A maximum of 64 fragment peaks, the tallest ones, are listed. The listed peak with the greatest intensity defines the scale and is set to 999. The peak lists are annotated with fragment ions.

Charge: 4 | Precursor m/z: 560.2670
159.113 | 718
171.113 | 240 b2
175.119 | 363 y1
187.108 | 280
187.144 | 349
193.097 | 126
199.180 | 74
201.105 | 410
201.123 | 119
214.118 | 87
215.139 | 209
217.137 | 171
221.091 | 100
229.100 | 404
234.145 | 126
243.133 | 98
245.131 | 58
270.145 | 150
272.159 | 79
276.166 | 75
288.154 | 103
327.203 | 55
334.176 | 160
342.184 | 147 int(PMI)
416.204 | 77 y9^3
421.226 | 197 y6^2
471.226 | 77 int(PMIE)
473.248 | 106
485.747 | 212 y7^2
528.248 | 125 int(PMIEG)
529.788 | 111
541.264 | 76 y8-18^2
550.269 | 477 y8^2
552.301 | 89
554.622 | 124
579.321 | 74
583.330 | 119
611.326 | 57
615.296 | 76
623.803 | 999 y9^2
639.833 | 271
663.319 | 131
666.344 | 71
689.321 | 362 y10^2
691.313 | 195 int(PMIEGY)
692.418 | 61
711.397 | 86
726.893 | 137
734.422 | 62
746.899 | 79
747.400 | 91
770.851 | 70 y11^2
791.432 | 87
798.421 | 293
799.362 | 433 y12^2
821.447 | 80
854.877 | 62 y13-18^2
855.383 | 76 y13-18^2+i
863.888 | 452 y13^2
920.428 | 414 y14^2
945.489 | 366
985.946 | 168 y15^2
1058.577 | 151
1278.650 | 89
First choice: AVPMIEGYMFEEHEMIRR
Match probability: 99%
Mods: none
Intensity explained: 44%
Measured neutral mass: 2237.039 Da

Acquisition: Organisms in this study: Homo sapiens and Mus musculus. The protease here was trypsin. Instrument | Q Exactive.